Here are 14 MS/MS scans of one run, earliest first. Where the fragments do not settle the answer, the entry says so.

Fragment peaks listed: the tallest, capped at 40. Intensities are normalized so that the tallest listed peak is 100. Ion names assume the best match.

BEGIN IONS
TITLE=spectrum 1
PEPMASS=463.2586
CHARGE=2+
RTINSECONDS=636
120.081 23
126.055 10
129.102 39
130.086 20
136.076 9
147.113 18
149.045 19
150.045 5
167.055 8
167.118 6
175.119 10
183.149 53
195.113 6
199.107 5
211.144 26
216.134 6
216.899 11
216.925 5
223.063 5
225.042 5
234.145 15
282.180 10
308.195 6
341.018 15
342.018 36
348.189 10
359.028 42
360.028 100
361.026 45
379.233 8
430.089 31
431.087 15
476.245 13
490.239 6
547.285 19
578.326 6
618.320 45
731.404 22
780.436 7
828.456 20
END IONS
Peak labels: 147.113 y1, 234.145 y2, 348.189 y3, 476.245 y5, 547.285 y6, 618.320 y7, 731.404 y8, 828.456 y9, 195.113 b2, 308.195 b3, 379.233 b4, 578.326 b7, 129.102 y1-H2O, 130.086 y1-NH3, 216.134 y2-H2O, 167.118 a2, 282.180 int. PLA
Putative peptide: PPLAAGANSK
Certainty: secure
Modified residues: none
Formula: C40H68N12O13
Calculated monoisotopic mass: 924.5029 Da
Bonds covered: 8 of 9
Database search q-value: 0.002

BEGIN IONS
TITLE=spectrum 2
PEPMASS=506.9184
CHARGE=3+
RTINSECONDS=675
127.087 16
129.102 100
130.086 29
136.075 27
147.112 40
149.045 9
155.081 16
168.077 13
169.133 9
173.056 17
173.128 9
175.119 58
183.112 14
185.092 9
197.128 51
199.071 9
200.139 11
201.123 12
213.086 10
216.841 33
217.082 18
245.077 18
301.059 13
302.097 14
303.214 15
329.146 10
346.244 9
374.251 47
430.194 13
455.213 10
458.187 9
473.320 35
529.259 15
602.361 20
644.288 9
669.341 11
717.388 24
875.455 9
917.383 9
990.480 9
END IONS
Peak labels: 147.112 y1, 602.361 y5, 717.388 y6, 875.455 y8, 990.480 y9, 430.194 b4, 529.259 b5, 644.288 b6, 917.383 b9, 129.102 y1-H2O, 130.086 y1-NH3, 302.097 int. GDE
Putative peptide: KGDEVDGTDEVAK(+27.99)K
Certainty: outside chance

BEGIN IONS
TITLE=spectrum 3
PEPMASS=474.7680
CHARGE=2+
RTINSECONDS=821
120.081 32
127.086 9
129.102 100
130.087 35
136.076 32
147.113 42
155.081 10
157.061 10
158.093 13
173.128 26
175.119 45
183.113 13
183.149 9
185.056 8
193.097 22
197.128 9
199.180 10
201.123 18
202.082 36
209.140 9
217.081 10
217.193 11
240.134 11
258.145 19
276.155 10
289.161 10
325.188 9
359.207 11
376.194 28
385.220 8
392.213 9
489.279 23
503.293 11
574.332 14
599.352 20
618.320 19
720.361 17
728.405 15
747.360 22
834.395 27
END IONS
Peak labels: 147.113 y1, 276.155 y2, 720.361 y6, 129.102 y1-H2O, 130.087 y1-NH3, 258.145 y2-H2O, 392.213 b7-H2O++
Putative peptide: KVLC[+58.0055]VAEK via the M+1 peak
Certainty: favoured

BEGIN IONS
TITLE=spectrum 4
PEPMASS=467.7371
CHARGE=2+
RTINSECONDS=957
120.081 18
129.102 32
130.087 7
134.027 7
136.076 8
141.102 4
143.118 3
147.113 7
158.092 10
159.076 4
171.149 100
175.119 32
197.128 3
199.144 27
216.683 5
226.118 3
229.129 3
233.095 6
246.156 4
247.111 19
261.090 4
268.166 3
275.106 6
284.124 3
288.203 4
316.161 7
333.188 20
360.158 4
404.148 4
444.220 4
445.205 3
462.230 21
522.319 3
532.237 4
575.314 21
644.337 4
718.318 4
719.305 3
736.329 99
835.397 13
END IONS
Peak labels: 175.119 y1, 246.156 y2, 333.188 y3, 462.230 y4, 575.314 y5, 736.329 y6, 835.397 y7, 199.144 b2, 360.158 b3, 158.092 y1-NH3, 229.129 y2-NH3, 316.161 y3-NH3, 444.220 y4-H2O, 445.205 y4-NH3, 718.318 y6-H2O, 719.305 y6-NH3, 171.149 a2, 159.076 int. SA, 233.095 int. VC[+58.0055]-CO, 247.111 int. C[+58.0055]L-CO, 261.090 int. VC[+58.0055], 275.106 int. C[+58.0055]L, 404.148 int. C[+58.0055]LE
Putative peptide: VVC[+58.0055]LESAR
Certainty: probable

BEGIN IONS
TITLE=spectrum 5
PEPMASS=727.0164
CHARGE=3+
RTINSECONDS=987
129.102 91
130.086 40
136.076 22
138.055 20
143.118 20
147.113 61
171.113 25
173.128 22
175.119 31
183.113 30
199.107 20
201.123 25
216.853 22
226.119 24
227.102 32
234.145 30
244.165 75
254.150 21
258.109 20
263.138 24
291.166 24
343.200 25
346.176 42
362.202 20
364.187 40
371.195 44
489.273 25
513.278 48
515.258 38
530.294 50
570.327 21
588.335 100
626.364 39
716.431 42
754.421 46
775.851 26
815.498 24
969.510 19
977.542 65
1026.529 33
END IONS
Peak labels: 147.113 y1, 234.145 y2, 291.166 y3, 362.202 y4, 530.294 y6, 201.123 b2, 129.102 y1-H2O, 130.086 y1-NH3, 1026.529 y13-NH3, 183.113 b2-H2O, 254.150 b3-H2O, 173.128 a2, 244.165 a3
Putative peptide: LSASAAESPVAGGSGGAAAVPAAGSK, carrying a calcium ion in place of two protons (+37.947 Da) at an undetermined site
Certainty: uncertain

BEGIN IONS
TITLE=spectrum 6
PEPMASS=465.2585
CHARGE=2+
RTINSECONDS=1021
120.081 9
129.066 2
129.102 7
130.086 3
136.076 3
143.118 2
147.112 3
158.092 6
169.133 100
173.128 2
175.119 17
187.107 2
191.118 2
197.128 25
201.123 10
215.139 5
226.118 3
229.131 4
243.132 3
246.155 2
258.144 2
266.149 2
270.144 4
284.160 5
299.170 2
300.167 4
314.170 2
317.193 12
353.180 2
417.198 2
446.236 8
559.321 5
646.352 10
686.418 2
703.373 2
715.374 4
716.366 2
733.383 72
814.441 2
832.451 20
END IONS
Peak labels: 175.119 y1, 246.155 y2, 317.193 y3, 446.236 y4, 559.321 y5, 646.352 y6, 733.383 y7, 832.451 y8, 197.128 b2, 284.160 b3, 158.092 y1-NH3, 229.131 y2-NH3, 300.167 y3-NH3, 715.374 y7-H2O, 814.441 y8-H2O, 266.149 b3-H2O, 353.180 b4-H2O, 169.133 a2, 173.128 int. SI-CO, 187.107 int. VS, 201.123 int. SI, 215.139 int. IE-CO, 243.132 int. IE, 314.170 int. IEA, 417.198 int. SSIE
Putative peptide: PVSSIEAAR
Certainty: secure
Modified residues: none
Formula: C39H68N12O14
Calculated monoisotopic mass: 928.4978 Da
Bonds covered: 8 of 8
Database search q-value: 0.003
Specificity: one end was not made by the enzyme

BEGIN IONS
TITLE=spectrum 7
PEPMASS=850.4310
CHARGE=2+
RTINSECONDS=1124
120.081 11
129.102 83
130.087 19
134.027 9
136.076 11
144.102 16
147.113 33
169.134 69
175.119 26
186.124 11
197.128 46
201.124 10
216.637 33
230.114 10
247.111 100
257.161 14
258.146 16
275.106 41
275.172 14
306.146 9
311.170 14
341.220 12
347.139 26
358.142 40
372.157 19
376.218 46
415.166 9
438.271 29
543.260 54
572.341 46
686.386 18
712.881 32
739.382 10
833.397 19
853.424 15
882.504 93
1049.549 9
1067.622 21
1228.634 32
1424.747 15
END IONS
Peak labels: 147.113 y1, 275.172 y2, 376.218 y3, 572.341 y5, 686.386 y6, 882.504 y8, 1067.622 y10, 1228.634 y11, 1424.747 y13, 712.881 y13++, 275.106 b2, 372.157 b3, 129.102 y1-H2O, 130.087 y1-NH3, 257.161 y2-H2O, 258.146 y2-NH3, 134.027 a1, 247.111 a2, 169.134 int. PV-CO, 186.124 int. GK, 197.128 int. PV, 201.124 int. VT, 230.114 int. TQ, 311.170 int. PVN, 347.139 int. C[+58.0055]GK, 358.142 int. PVC[+58.0055], 415.166 int. PVC[+58.0055]G, 543.260 int. PVC[+58.0055]GK
Putative peptide: C[+58.0055]LPVC[+58.0055]GKPVNPVTQK via the M+1 peak
Certainty: probable

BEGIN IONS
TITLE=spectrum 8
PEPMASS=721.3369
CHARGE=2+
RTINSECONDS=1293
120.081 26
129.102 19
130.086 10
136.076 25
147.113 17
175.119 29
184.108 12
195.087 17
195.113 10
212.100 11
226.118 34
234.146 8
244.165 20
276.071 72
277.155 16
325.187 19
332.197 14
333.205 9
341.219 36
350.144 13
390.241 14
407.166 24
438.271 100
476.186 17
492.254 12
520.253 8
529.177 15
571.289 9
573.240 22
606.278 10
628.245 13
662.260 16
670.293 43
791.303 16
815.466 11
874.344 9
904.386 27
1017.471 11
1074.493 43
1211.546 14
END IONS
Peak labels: 175.119 y1, 662.260 y4, 791.303 y5, 904.386 y6, 1017.471 y7, 1074.493 y8, 1211.546 y9, 606.278 y9++, 212.100 b2-H2O, 350.144 b3-NH3, 407.166 b4-NH3, 520.253 b5-NH3, 136.076 imm(Y)
Putative peptide: QTHGILEYYC[+58.0055]R via the M+1 peak
Certainty: probable

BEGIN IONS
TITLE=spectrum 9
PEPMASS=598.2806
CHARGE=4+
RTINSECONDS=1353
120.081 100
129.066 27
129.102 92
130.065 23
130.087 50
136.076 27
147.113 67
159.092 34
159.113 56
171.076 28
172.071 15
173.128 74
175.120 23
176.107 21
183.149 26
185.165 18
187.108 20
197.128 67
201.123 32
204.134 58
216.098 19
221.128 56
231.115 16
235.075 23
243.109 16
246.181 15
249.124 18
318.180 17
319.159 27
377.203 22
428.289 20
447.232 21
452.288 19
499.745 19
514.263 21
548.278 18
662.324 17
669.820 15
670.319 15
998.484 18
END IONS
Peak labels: 147.113 y1, 377.203 y3, 514.263 y4, 669.820 y11++, 129.066 b2, 243.109 b3, 129.102 y1-H2O, 130.087 y1-NH3, 249.124 y4-NH3++, 998.484 y8-NH3, 499.745 y8-NH3++, 120.081 imm(F), 670.319 y11++ isotope
Putative peptide: AGNTFTC[+58.0055]SVLHEGLHNHHTEK
Certainty: probable

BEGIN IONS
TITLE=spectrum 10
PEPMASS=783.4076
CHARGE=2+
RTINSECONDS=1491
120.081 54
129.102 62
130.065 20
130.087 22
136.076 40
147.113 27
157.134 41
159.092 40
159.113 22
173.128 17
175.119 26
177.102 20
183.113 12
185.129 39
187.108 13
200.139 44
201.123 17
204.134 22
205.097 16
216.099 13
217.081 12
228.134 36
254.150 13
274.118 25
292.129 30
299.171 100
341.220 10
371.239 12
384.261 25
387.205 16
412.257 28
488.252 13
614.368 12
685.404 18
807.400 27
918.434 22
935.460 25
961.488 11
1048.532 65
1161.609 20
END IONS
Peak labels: 147.113 y1, 961.488 y8, 1048.532 y9, 1161.609 y10, 205.097 b2, 292.129 b3, 129.102 y1-H2O, 130.087 y1-NH3, 274.118 b3-H2O, 387.205 b4-H2O, 177.102 a2, 120.081 imm(F)
Putative peptide: GFSLLSAEDK(+58.01)EALK
Certainty: outside chance

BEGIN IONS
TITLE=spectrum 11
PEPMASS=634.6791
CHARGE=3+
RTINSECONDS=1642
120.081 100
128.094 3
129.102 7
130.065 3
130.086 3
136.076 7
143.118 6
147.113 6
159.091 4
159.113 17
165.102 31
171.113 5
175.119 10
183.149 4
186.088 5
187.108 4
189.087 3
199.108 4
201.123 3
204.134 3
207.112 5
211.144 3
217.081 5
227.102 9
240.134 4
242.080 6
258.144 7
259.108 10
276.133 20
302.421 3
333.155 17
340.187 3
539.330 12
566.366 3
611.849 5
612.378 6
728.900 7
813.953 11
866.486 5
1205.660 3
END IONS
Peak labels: 175.119 y1, 539.330 y5, 611.849 y11++, 728.900 y13++, 813.953 y15++, 276.133 b2, 333.155 b3, 866.486 y8-NH3, 1205.660 y11-NH3, 259.108 b2-NH3, 143.118 int. GI-CO, 171.113 int. GI, 183.149 int. PL-CO, 186.088 int. QG, 189.087 int. ST, 199.108 int. PE-CO, 201.123 int. IS, 211.144 int. PL, 227.102 int. PE, 240.134 int. GIS-H2O, 258.144 int. GIS, 340.187 int. PEI, 120.081 imm(F)
Putative peptide: FQGISFPEISTRPPLGR
Certainty: probable
Modified residues: none
Formula: C87H136N24O24
Calculated monoisotopic mass: 1901.0159 Da
Bonds covered: 6 of 16
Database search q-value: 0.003
Specificity: one end was not made by the enzyme

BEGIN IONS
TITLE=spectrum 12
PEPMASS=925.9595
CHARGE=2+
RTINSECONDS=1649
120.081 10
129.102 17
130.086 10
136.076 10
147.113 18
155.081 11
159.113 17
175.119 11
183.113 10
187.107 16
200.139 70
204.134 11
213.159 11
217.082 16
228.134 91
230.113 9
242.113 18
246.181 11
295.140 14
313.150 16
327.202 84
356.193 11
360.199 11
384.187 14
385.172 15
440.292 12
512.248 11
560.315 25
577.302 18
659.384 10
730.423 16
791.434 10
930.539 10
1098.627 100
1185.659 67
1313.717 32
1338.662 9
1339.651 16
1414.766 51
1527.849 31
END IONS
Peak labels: 147.113 y1, 246.181 y2, 577.302 y5, 791.434 y7, 1339.651 y12, 155.081 b2, 242.113 b3, 313.150 b4, 384.187 b5, 512.248 b6, 129.102 y1-H2O, 130.086 y1-NH3, 295.140 b4-H2O, 356.193 a5
Putative peptide: PGSAAQTNSM[+15.9949]VTLGC[+58.0055]LVK
Certainty: probable

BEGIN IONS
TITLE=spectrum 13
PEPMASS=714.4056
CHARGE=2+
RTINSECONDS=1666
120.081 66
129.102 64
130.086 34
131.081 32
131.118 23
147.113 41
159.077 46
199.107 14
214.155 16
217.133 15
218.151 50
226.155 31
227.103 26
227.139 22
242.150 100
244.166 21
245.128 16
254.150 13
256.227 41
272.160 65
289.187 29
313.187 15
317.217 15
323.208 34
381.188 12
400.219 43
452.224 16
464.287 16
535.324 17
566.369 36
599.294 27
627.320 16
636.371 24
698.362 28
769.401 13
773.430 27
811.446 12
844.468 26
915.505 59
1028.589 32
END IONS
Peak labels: 147.113 y1, 218.151 y2, 317.217 y3, 464.287 y4, 535.324 y5, 636.371 y6, 773.430 y7, 844.468 y8, 915.505 y9, 1028.589 y10, 159.077 b2, 272.160 b3, 400.219 b4, 129.102 y1-H2O, 130.086 y1-NH3, 254.150 b3-H2O, 131.081 a2, 244.166 a3, 214.155 int. LQ-CO, 242.150 int. LQ, 313.187 int. ALQ, 381.188 int. AAHT, 120.081 imm(F)
Putative peptide: SALQIAAHTAFVAK
Certainty: secure
Modified residues: none
Formula: C65H106N18O18
Calculated monoisotopic mass: 1426.7932 Da
Bonds covered: 12 of 13
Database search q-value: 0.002
Specificity: one end was not made by the enzyme

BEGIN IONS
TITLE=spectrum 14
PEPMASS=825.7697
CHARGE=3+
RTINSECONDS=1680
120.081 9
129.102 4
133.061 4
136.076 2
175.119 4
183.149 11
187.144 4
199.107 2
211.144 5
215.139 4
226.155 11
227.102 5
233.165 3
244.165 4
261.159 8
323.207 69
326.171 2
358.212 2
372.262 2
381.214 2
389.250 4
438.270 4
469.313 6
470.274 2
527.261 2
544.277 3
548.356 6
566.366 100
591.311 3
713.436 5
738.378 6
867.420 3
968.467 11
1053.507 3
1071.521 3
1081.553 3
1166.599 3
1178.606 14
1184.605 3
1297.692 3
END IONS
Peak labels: 175.119 y1, 389.250 y3, 591.311 y5, 738.378 y6, 867.420 y7, 968.467 y8, 1081.553 y9, 1178.606 y10, 215.139 b2, 1071.521 b10, 1184.605 b11, 1297.692 b12, 1053.507 b10-H2O, 527.261 b10-H2O++, 1166.599 b11-H2O, 187.144 a2, 244.165 a3, 120.081 imm(F)
Putative peptide: LTGNFK(+27.99)HASSILPITEFSDITR
Certainty: favoured

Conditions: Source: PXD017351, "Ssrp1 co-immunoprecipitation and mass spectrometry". This sample is of Mus musculus origin. The study asks how the histone H2A/H2B chaperone FACT silences endogenous retroviruses in mouse embryonic stem cells. To find Ssrp1 interaction partners, HA-tagged Ssrp1 was immunoprecipitated from mouse embryonic stem cells and compared with cells expressing the HA tag alone. Anti-HA magnetic bead immunoprecipitation from cell lysates, SDS elution, SDS-PAGE, digestion and labelling; EASY-nLC 1200 coupled to Q Exactive HF-X; searched with Proteome Discoverer 2.2. Conditions of this sample: strain: E14 embryonic stem cells; material: cells; treatment: bait: 3HA-Ssrp1; extract: anti-HA immunoprecipitation. Proteins were cut into peptides with trypsin. The technique used to fragment the peptides was HCD.